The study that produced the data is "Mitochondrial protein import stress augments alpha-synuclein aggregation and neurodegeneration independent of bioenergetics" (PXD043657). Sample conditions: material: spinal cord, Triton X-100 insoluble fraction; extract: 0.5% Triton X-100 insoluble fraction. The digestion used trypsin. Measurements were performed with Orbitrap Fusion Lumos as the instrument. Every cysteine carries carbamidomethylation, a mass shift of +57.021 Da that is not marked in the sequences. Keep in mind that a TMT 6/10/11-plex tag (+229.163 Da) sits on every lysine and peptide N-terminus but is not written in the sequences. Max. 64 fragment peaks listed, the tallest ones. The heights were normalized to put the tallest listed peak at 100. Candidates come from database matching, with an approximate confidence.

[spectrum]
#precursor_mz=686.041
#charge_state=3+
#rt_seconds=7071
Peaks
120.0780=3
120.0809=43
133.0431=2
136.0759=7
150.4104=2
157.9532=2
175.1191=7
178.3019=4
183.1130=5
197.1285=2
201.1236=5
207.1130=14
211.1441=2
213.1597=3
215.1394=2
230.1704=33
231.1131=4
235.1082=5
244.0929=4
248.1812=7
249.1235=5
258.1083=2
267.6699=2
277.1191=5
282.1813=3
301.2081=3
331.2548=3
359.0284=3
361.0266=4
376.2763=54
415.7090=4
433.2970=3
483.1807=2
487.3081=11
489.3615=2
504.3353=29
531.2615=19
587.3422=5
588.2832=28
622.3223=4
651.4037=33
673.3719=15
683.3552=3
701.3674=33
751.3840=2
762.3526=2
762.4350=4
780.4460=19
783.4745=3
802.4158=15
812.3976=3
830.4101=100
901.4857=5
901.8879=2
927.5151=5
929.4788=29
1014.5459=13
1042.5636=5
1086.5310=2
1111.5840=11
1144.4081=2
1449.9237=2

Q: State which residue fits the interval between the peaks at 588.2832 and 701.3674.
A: It works out to 113.0842, which fits leucine or isoleucine (L/I) (residue mass 113.0841).

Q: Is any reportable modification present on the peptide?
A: Modifications to report: none.

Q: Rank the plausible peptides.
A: {"GEDGLEVLSFEFQK": "99%"}

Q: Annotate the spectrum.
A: b6 at 830.4101, y1 at 376.2763, F immonium at 120.0809, y3 at 651.4037, cleaved tag at 230.1704, b5 at 701.3674, b7 at 929.4788, y2 at 504.3353, b4 at 588.2832, y4 at 780.4460, b3 at 531.2615, a5 at 673.3719, a6 at 802.4158, int(SF-CO) at 207.1130, y6 at 1014.5459, y2-NH3 at 487.3081, b9-H2O at 1111.5840, int(SF) at 235.1082, int(FE-CO) at 249.1235, b8 at 1042.5636, int(LS-H2O) at 183.1130, int(FE) at 277.1191, a7 at 901.4857, y5 at 927.5151, int(LS) at 201.1236, y4-H2O at 762.4350, b6-H2O at 812.3976, b5-H2O at 683.3552, int(VL) at 213.1597

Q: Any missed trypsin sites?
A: None.

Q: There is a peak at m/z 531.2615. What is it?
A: The peak at m/z 531.2615 is the ion b3, which here means the first 3 residues (GED), charge 1+.